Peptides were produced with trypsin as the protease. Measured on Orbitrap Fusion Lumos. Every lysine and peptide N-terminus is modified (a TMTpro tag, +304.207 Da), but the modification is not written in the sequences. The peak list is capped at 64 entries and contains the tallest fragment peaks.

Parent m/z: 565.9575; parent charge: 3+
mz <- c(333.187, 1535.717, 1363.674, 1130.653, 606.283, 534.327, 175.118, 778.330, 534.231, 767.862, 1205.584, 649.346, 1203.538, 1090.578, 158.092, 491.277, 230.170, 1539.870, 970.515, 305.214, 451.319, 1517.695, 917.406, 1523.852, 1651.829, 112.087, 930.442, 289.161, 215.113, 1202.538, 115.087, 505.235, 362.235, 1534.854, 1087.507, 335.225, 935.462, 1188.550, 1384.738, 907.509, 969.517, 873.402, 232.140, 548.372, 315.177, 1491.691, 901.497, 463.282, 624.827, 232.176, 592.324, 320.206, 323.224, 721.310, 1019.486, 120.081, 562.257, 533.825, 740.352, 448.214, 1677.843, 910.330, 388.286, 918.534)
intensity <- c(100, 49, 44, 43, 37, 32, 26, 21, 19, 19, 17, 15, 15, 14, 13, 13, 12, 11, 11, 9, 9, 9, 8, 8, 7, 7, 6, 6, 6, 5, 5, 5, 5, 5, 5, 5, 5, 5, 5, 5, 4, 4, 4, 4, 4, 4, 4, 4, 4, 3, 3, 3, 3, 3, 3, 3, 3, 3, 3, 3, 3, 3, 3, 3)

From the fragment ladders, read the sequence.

At charge 3+, a precursor m/z of 565.9575 gives a neutral mass of 1694.851 Da.

y fragments, read from the C-terminus, starting with one water and one proton (19.018):
y1 175.118: +156.100 = R
y2 232.140: +57.022 = G
y3 333.187: +101.047 = T
y4 448.214: +115.027 = a mass that would fit D
y5 505.235: +57.021 = G
y6 606.283: +101.048 = T
y7 721.310: +115.027 = D
y8 778.330: +57.020 = G
y? 1205.584: +427.254 = an open gap
From the last y ion to the intact peptide (MH+): 490.27 = a gap that fits W, or A + D, or E + G, after taking off the terminal +304.21 (order open)

Reading the b ions from the N-terminus, with a proton (1.007) as the start:
b1 362.235: +361.228 = G with the terminal +304.21
b2 491.277: +129.042 = E
b3 592.324: +101.047 = T
b4 649.346: +57.022 = G
b6 918.534: +269.188 = a gap that fits L/I + R (order open)
b8 1090.578: +172.044 = a gap that fits D + G (order open)
b? 1363.674: +273.096 = a gap that fits S + W (order open)
End of the b ladder to MH+ - H2O: 314.17 = an open gap

Result: GETG{269.188}GDTG{115.027}TGR, incomplete where a mass is shown.

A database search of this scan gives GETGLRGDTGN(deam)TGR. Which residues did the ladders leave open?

LR weighs 269.185, for the gap of 269.188.
N(deam) weighs 115.027, for the gap of 115.027.
Whole peptide: calculated 1694.851 Da, measured 1694.851.

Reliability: 0.99
Fragment ions:
112.087 imm. R-NH3
158.092 y1-NH3
175.118 y1
215.113 y2-NH3
232.140 y2
305.214 intact tag
315.177 y3-H2O
333.187 y3
362.235 b1
448.214 y4
463.282 a2
491.277 b2
505.235 y5
592.324 b3
606.283 y6
624.827 b10^2
649.346 b4
721.310 y7
778.330 y8
901.497 b6-NH3
917.406 y9-NH3
918.534 b6
1087.507 y11-NH3
1090.578 b8
1188.550 y12-NH3
1205.584 y12
1363.674 b11